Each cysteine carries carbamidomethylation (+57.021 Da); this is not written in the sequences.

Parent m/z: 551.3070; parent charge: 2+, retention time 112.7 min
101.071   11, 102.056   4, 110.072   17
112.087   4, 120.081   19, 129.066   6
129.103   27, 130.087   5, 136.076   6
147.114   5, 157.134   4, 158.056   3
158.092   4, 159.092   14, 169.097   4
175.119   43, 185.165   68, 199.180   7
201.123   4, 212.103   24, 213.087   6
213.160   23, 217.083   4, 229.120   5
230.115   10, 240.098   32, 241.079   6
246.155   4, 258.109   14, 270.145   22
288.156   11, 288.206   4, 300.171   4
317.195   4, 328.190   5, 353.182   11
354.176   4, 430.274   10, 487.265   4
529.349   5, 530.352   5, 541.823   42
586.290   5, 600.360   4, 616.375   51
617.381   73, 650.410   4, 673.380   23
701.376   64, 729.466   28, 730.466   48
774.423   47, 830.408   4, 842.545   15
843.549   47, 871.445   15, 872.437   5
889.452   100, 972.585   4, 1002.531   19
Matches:
1) VLDTGWLAAR: very strong
Modifications: none | Calculated monoisotopic mass: 1100.5978 Da | Bonds covered: 8 of 9 | Measured neutral mass: 1100.599 Da
Ion assignments:
m/z 112.087: imm. R-NH3
m/z 158.092: y1-NH3
m/z 159.092: imm. W
m/z 175.119: y1
m/z 185.165: a2
m/z 213.160: b2
m/z 246.155: y2
m/z 300.171: y3-NH3
m/z 317.195: y3
m/z 328.190: b3
m/z 430.274: y4
m/z 673.380: y6
m/z 774.423: y7
m/z 871.445: y8-H2O
m/z 872.437: y8-NH3
m/z 889.452: y8
m/z 1002.531: y9
Probable second peptide in the scan: QEIISQLIR/2 at m/z 550.33, with b2 258.109, y4 529.349, y5 616.375, y6 729.466, y7 842.545

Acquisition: The digest was prepared with trypsin. The instrument in this experiment was Q Exactive.